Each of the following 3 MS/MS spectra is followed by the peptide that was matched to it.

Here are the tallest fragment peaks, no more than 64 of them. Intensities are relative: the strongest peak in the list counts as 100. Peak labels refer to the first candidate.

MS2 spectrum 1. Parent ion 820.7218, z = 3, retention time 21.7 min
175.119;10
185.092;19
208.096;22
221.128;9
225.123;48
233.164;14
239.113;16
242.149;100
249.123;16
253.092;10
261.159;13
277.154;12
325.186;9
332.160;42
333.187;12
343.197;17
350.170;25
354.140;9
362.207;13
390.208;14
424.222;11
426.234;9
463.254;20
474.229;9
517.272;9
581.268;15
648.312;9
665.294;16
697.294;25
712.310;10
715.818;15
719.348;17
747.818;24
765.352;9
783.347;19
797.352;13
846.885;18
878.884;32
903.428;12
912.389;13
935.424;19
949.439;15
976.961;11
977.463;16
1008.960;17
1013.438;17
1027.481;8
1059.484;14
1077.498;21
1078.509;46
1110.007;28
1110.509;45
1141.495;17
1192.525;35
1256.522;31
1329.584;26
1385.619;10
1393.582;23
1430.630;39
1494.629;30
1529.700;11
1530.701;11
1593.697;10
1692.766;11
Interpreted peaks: {"y1": 175.119, "y3": 333.187, "y5": 581.268, "y6": 712.310, "y7": 783.347, "y8": 912.389, "y9": 1013.438, "y10": 1141.495, "y11": 1256.522, "y12": 1393.582, "y12²⁺": 697.294, "y13": 1494.629, "y13²⁺": 747.818, "y14": 1593.697, "y14²⁺": 797.352, "y15²⁺": 878.884, "y16²⁺": 935.424, "y17²⁺": 1008.960, "y18²⁺": 1059.484, "y19²⁺": 1110.007, "b2": 242.149, "b3": 343.197, "y5-CH4SO": 517.272, "y6-CH4SO": 648.312, "y7-CH4SO": 719.348, "y9-CH4SO": 949.439, "y10-CH4SO": 1077.498, "y11-CH4SO": 1192.525, "y12-CH4SO": 1329.584, "y12-CH4SO²⁺": 665.294, "y13-CH4SO": 1430.630, "y13-CH4SO²⁺": 715.818, "y14-CH4SO": 1529.700, "y14-CH4SO²⁺": 765.352, "y15-CH4SO": 1692.766, "y15-CH4SO²⁺": 846.885, "y16-CH4SO²⁺": 903.428, "y17-CH4SO²⁺": 976.961, "y18-CH4SO²⁺": 1027.481, "b2-NH3": 225.123, "b3-H2O": 325.186, "b4-H2O": 426.234, "TF-CO internal": 221.128, "FI-CO internal": 233.164, "TH internal": 239.113, "TF internal": 249.123, "HD internal": 253.092, "FI internal": 261.159, "IY internal": 277.154, "TTF-H2O internal": 332.160, "TTF internal": 350.170, "THD internal": 354.140, "TFI internal": 362.207, "FIY internal": 424.222, "TTFI internal": 463.254, "y17-CH4SO²⁺ isotope": 977.463, "y19²⁺ isotope": 1110.509, "y14-CH4SO isotope": 1530.701}
Best hit: LQTTFIYVTHDQTEAMTM(ox)GTR
Assignment confidence: probable, 95%
Elemental formula: C105H166N28O36S2
Backbone bonds with an ion: 17 of 20
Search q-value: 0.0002

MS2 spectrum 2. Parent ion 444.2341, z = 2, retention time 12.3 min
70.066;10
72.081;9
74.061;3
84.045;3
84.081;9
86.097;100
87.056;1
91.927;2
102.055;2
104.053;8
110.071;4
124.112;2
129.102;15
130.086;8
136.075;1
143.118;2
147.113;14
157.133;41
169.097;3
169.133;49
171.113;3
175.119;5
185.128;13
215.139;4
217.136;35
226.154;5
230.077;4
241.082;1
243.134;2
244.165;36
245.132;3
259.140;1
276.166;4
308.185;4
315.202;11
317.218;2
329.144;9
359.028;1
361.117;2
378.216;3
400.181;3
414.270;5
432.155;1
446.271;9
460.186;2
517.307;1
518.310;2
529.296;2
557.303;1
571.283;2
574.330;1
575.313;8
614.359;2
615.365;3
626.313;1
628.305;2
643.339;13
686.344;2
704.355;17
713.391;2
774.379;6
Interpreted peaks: {"y1": 147.113, "y2": 244.165, "y3": 315.202, "y4": 414.270, "y5": 529.296, "y6": 643.339, "y7": 774.379, "b2": 245.132, "y1-H2O": 129.102, "y1-NH3": 130.086, "y2-H2O": 226.154, "y6-NH3": 626.313, "a2": 217.136, "VA-CO internal": 143.118, "AP internal": 169.097, "VA internal": 171.113, "ND internal": 230.077, "NDV internal": 329.144, "MND internal": 361.117, "NDVA internal": 400.181, "MNDV internal": 460.186, "imm. P": 70.066, "imm. V": 72.081, "imm. K-NH3": 84.081, "imm. L/I": 86.097, "imm. N": 87.056, "imm. M": 104.053}
Best hit: LMNDVAPK
Assignment confidence: confident, 99%
Elemental formula: C38H66N10O12S
Backbone bonds with an ion: 7 of 7
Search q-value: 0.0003

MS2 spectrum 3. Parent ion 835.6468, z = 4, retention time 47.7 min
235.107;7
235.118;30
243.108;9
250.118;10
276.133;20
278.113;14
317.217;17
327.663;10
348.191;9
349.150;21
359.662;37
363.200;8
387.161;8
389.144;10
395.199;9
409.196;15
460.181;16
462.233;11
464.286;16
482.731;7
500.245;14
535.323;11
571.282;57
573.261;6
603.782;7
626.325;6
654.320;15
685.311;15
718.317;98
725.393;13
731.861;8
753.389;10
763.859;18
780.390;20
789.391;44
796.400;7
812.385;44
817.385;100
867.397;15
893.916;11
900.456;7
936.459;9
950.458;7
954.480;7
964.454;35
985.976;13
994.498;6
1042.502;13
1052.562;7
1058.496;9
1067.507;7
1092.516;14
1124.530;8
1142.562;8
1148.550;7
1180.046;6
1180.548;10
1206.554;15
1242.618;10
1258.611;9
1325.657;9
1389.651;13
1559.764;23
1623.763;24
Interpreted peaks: {"y3": 317.217, "y4": 464.286, "y5": 535.323, "y7": 796.400, "y9": 1058.496, "y11": 1258.611, "y12": 1389.651, "y13²⁺": 763.859, "y14": 1623.763, "y14²⁺": 812.385, "y15²⁺": 893.916, "y16²⁺": 950.458, "y17²⁺": 985.976, "y18²⁺": 1067.507, "y19²⁺": 1124.530, "b3": 387.161, "b4": 500.245, "b5": 571.282, "b6": 718.317, "b6²⁺": 359.662, "b7": 817.385, "b7²⁺": 409.196, "b8": 964.454, "b8²⁺": 482.731, "b9": 1092.516, "b10": 1206.554, "b10²⁺": 603.782, "b11²⁺": 685.311, "y9-CH4SO": 994.498, "y12-CH4SO": 1325.657, "y13-CH4SO²⁺": 731.861, "y14-CH4SO": 1559.764, "y14-CH4SO²⁺": 780.390, "y20-NH3²⁺": 1180.046, "b6-CH4SO": 654.320, "b7-CH4SO": 753.389, "b8-CH4SO": 900.456, "b10-CH4SO": 1142.562, "a7": 789.391, "a8": 936.459, "YA internal": 235.107, "PH internal": 235.118, "QN internal": 243.108, "NY-CO internal": 250.118, "FQ internal": 276.133, "NY internal": 278.113, "YAL internal": 348.191, "NYA internal": 349.150, "NYAL internal": 462.233, "y20-NH3²⁺ isotope": 1180.548}
Best hit: DRDIAM(ox)VFQNYALYPHMTVFDNM(ox)AFGLK
Assignment confidence: probable, 90%
Competing matches: DRDIAM(ox)VFQNYALYPHM(ox)TVFDNMAFGLK (unlikely, 5%)
The fragments leave the site open.
Elemental formula: C151H223N37O43S3
Backbone bonds with an ion: 20 of 27

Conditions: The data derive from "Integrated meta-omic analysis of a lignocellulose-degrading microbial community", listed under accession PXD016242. Enzyme used for proteolysis: trypsin. Measured on Q Exactive (HCD).